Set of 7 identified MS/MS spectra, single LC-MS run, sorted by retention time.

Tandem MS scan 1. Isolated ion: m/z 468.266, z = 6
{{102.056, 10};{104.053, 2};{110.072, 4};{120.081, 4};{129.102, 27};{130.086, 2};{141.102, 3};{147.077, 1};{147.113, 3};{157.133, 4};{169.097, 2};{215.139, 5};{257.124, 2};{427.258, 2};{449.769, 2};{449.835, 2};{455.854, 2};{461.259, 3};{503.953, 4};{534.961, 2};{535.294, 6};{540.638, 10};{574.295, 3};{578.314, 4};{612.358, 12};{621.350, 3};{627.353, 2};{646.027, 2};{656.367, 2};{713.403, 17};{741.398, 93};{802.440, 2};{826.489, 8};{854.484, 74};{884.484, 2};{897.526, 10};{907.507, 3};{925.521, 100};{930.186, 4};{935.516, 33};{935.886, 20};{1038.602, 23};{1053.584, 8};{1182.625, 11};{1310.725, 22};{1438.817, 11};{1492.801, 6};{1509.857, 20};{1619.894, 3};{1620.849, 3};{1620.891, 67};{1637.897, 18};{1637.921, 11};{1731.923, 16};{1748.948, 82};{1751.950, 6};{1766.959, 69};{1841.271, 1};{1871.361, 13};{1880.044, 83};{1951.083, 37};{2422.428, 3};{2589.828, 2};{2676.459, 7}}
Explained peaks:
147.113 y(1) +K
1053.584 y(8)
1182.625 y(9) +E
1310.725 y(10) +K
1438.817 y(11) +K
1509.857 y(12) +A
503.953 y(12)^3
1637.921 y(13) +Q
1766.959 y(14) +E
1880.044 y(15) +L
627.353 y(15)^3
1951.083 y(16) +A
612.358 b(5)
741.398 b(6) +E
854.484 b(7) +L
925.521 b(8) +A
1038.602 b(9) +L
129.102 y(1)-H2O
130.086 y(1)-NH3
1619.894 y(13)-H2O
1620.891 y(13)-NH3
1748.948 y(14)-H2O
907.507 b(8)-H2O
713.403 a(6)
826.489 a(7)
897.526 a(8)
427.258 internal ELAL
102.056 immonium E
110.072 immonium H
Top candidate: RRVAEELALEQAKKESEHQRRLK - 99%

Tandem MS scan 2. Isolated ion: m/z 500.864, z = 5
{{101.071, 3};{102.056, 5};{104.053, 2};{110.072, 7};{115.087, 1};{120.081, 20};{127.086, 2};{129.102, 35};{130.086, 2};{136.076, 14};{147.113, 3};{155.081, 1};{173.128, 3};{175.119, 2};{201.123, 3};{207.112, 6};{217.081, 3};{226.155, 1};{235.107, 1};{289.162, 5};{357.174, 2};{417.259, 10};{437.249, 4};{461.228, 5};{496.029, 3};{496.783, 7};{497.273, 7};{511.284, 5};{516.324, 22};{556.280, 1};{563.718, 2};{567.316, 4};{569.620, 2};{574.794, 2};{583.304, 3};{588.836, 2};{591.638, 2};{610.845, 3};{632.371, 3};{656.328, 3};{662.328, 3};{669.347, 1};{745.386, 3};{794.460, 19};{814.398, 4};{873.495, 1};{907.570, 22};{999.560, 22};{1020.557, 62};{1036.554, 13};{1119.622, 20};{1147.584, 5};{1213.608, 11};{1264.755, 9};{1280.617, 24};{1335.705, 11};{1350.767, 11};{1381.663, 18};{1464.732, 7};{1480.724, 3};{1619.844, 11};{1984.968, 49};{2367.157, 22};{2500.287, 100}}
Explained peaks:
175.119 y(1) +R
289.162 y(2) +N
417.259 y(3) +K
516.324 y(4) +V
745.386 y(6) +ND
873.495 y(7) +K
437.249 y(7)^2
1036.554 y(8) +Y
583.304 y(9)^2 +E
1280.617 y(10) +D
1381.663 y(11) +T
461.228 y(11)^3
1480.724 y(12) +V
569.620 y(14)^3 +PE
794.460 b(7)
1020.557 b(9) +PE
1119.622 b(10) +V
610.845 b(11)^2 +T
1335.705 b(12) +D
1464.732 b(13) +E
814.398 b(14)^2 +Y
1984.968 b(17) +KND
662.328 b(17)^3
1147.584 y(9)-H2O
574.794 y(9)-NH3^2
2500.287 precursor
173.128 internal VT-CO
201.123 internal VT
217.081 internal TD
102.056 immonium E
136.076 immonium Y
Top candidate: RSPSRPLPEVTDEYKNDVKNR - 99%

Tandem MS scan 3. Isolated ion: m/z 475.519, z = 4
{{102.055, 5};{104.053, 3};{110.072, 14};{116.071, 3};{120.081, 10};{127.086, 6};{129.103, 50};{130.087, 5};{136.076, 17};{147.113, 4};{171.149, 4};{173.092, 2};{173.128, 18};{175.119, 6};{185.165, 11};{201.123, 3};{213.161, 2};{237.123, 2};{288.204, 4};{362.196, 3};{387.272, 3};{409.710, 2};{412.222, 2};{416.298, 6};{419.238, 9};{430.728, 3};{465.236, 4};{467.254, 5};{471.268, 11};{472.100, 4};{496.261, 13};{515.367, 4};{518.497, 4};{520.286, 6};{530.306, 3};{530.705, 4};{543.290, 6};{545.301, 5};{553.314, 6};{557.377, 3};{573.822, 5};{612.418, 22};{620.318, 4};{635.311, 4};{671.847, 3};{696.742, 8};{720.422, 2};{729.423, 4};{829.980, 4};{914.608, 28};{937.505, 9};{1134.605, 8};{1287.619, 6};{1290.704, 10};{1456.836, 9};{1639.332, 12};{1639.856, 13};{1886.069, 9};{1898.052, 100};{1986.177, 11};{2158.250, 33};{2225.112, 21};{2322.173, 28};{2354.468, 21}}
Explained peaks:
175.119 y(1) +R
288.204 y(2) +I
387.272 y(3) +V
557.377 y(5) +VA
729.423 y(7) +GD
1290.704 y(12)
496.261 b(4)
362.196 b(6)^2 +IN
671.847 b(12)^2
471.268 precursor-NH3^4
110.072 immonium H
136.076 immonium Y
Top candidate: TRTHINYGVKGDVAVIR - 90%

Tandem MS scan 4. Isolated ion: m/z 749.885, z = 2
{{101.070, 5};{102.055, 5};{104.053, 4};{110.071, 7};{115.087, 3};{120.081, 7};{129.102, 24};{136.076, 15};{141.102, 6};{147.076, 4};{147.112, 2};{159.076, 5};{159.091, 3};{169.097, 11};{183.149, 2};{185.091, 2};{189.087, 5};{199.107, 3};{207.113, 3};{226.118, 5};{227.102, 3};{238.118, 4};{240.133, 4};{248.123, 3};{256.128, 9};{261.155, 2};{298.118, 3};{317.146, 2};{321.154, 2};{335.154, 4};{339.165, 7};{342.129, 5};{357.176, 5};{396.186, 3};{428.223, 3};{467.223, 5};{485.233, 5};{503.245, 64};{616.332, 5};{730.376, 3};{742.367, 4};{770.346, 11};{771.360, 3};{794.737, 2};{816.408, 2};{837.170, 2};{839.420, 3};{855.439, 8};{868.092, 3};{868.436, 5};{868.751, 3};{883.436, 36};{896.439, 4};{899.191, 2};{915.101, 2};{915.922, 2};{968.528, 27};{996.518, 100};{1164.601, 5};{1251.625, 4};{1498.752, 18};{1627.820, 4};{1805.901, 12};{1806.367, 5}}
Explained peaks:
147.076 y(2) +GA
248.123 y(3) +T
335.154 y(4) +S
503.245 y(6) +PA
616.332 y(7) +I
770.346 b(8)
883.436 b(9) +I
996.518 b(10) +I
1164.601 b(12) +PA
1251.625 b(13) +S
317.146 y(4)-H2O
485.233 y(6)-H2O
855.439 a(9)
968.528 a(10)
1498.752 precursor
141.102 internal PA-CO
159.076 internal AS
169.097 internal PA
189.087 internal ST
238.118 internal PAS-H2O
256.128 internal PAS
357.176 internal PAST
101.070 immonium Q
Top candidate: DGRGAAQNIIPASTGA - 90%

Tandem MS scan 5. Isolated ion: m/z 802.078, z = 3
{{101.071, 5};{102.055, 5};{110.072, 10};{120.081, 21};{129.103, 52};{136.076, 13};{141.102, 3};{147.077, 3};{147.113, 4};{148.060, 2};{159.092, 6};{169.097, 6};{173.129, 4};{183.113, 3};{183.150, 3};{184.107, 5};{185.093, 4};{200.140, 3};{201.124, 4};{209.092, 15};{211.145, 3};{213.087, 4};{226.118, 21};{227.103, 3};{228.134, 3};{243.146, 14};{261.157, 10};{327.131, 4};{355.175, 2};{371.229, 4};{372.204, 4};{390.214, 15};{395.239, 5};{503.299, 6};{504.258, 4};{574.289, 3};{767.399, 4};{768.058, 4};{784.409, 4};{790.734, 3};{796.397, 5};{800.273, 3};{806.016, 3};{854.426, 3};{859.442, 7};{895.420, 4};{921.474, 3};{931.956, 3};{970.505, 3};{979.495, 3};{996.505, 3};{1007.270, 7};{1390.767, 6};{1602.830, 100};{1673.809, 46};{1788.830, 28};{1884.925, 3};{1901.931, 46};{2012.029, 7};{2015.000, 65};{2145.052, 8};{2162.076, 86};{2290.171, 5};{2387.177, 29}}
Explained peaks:
147.113 y(1) +K
261.157 y(2) +N
504.258 y(4) +GW
859.442 y(7) +NLQ
1673.809 y(14)
1788.830 y(15) +D
1901.931 y(16) +I
2015.000 y(17) +L
2162.076 y(18) +F
2290.171 y(19) +K
243.146 b(2) +NK
390.214 b(3) +F
503.299 b(4) +L
979.495 b(17)^2
129.103 y(1)-H2O
1884.925 y(16)-NH3
2145.052 y(18)-NH3
226.118 b(2)-NH3
372.204 b(3)-H2O
970.505 b(17)-H2O^2
796.397 precursor-NH3^3
200.140 internal NL-CO
228.134 internal NL
101.071 immonium Q
120.081 immonium F
159.092 immonium W
Top candidate: NKFLIDGFPRNQDNLQGWNK - 99%

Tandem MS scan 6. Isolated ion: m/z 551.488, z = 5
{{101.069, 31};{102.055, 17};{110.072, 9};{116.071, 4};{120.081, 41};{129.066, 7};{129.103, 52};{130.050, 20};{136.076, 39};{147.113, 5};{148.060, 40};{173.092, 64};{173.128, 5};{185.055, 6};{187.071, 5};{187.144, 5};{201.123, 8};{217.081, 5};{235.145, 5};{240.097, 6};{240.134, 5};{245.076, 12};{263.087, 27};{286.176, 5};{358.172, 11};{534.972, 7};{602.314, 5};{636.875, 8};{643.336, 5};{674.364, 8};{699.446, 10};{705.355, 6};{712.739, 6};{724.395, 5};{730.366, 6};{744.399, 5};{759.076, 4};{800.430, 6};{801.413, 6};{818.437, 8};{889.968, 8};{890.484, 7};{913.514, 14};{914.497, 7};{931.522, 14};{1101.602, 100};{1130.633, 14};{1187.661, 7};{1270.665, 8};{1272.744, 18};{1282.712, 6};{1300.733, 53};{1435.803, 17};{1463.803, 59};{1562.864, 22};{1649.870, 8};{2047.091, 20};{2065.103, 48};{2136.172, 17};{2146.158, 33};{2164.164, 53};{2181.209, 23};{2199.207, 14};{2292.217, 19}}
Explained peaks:
148.060 y(1) +E
263.087 y(2) +D
358.172 b(3) +NKD
1130.633 b(9)
1187.661 b(10) +G
1300.733 b(11) +I
1463.803 b(12) +Y
1562.864 b(13) +V
1649.870 b(14) +S
889.968 b(15)^2 +E
2065.103 b(18) +KGT
2164.164 b(19) +V
2292.217 b(20) +Q
130.050 y(1)-H2O
245.076 y(2)-H2O
1282.712 b(11)-H2O
2047.091 b(18)-H2O
2146.158 b(19)-H2O
1272.744 a(11)
1435.803 a(12)
2136.172 a(19)
173.128 internal TV-CO
187.071 internal AD
201.123 internal TV
217.081 internal SE
101.069 immonium Q
102.055 immonium E
120.081 immonium F
136.076 immonium Y
Top candidate: NKDIRKFLDGIYVSEKGTVQQADE - 98%

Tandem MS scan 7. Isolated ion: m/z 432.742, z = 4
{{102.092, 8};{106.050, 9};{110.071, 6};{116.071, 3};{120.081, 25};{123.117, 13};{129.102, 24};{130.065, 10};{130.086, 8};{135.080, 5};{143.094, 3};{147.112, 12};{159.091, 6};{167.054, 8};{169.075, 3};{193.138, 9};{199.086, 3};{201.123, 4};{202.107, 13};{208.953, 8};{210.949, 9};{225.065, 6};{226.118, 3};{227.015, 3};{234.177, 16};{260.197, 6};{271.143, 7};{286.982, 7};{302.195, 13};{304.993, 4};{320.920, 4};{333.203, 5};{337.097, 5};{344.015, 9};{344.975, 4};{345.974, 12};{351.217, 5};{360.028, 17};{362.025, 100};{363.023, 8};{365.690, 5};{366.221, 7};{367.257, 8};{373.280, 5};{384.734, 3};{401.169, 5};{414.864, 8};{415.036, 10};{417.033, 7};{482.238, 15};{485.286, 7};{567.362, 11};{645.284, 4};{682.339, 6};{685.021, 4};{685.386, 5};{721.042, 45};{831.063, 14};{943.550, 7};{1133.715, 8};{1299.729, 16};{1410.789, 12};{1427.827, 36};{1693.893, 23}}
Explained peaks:
147.112 y(1) +K
260.197 y(2) +L
373.280 y(3) +L
943.550 y(8)
1299.729 y(11) +ENL
1427.827 y(12) +K
129.102 y(1)-H2O
130.086 y(1)-NH3
1410.789 y(12)-NH3
159.091 immonium W
Top candidate: NWKENLDRDIALLK - 90%

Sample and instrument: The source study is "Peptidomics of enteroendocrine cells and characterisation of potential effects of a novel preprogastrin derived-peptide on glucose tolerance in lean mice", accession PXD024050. In terms of species, the sample is from Mus musculus. Protease treatment was omitted before the peptides were measured. Spectra from Q Exactive.